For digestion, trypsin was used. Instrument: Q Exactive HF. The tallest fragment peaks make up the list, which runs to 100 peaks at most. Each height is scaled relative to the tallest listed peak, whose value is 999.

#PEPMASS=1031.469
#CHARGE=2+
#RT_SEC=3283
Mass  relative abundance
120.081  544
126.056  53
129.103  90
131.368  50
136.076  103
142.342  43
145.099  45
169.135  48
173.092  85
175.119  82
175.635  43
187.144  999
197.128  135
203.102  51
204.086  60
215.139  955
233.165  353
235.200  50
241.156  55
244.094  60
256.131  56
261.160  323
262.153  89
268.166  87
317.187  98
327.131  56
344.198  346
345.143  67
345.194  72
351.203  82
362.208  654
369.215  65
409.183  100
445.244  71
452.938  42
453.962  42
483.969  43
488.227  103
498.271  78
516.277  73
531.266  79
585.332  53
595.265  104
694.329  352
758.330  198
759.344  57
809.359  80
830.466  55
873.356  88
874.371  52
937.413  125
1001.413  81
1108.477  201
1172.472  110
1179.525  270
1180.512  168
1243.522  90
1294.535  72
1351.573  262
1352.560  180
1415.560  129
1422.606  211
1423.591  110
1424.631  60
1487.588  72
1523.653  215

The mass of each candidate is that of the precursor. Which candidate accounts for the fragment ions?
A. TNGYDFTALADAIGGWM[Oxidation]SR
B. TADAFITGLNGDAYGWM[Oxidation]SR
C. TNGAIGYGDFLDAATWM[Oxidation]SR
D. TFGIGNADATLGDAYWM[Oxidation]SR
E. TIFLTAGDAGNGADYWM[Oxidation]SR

Option E. A count of matched b and y ions gives 4 for A, 7 for B, 4 for C, 6 for D and 12 for E.

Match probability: 0.99
Peaks accounted for: 120.08: imm. F, 136.08: imm. Y, 145.10: internal-TA-CO, 173.09: internal-TA, 175.12: y1, 187.14: a2, 197.13: b2-H2O, 215.14: b2, 233.17: internal-IF-CO, 244.09: internal-AGD, 261.16: internal-IF, 262.15: y2, 344.20: b3-H2O, 345.14: internal-TAGD, 362.21: b3, 409.18: y3, 531.27: y4-CH4SO, 595.27: y4, 694.33: y5-CH4SO, 758.33: y5, 809.36: y6-CH4SO, 873.36: y6, 937.41: y8-CH4SO, 1001.41: y8, 1108.48: y10-CH4SO, 1172.47: y10, 1179.53: y11-CH4SO, 1243.52: y11, 1351.57: y13-CH4SO, 1415.56: y13, 1422.61: y14-CH4SO, 1523.65: y15-CH4SO